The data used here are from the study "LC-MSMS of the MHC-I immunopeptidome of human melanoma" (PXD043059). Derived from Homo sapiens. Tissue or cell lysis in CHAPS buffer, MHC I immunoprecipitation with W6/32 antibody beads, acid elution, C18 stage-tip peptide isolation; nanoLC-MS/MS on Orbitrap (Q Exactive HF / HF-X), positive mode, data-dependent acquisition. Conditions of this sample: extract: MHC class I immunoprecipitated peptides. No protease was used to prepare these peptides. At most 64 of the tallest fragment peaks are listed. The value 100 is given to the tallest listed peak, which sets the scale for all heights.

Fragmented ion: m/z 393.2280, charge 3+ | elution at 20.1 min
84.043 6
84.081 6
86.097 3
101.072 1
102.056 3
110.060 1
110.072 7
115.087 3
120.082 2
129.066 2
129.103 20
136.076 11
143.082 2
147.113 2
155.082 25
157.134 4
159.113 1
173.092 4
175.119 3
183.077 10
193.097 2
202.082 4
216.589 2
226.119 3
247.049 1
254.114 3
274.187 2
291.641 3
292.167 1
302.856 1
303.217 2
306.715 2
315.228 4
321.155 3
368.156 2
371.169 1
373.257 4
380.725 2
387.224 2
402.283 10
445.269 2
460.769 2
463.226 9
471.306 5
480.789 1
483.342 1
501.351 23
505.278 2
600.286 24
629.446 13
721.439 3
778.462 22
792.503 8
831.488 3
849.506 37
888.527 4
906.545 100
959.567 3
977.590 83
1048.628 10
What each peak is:
  147.113 y1 +K
  303.217 y2 +R
  402.283 y3 +V
  501.351 y4 +V
  629.446 y5 +K
  315.228 y5(2+)
  792.503 y6 +Y
  302.856 y8(3+) +GG
  977.590 y9 +A
  1048.628 y10 +A
  129.103 y1-H2O
  483.342 y4-H2O
  306.715 y5-NH3(2+)
  445.269 y8-NH3(2+)
  480.789 y9-NH3(2+)
  183.077 b2-H2O
  254.114 b3-H2O
  368.156 b5-H2O
  102.056 a1
  173.092 a2
  387.224 p-H2O(3+)
  101.072 AG-CO internal
  115.087 AA-CO internal
  129.066 AG internal
  143.082 AA internal
  292.167 YK internal
  84.043 imm. E-H2O
  84.081 imm. K-NH3
  136.076 imm. Y
First choice: EAAGGYKVVRK
How sure: high
Modifications: none; Error: +0.6 ppm; Bonds covered: 9 of 10; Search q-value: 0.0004; Source protein: Rho guanine nucleotide exchange factor 11 (ARHGEF11, O15085); Location: 1315-1325; Species: Homo sapiens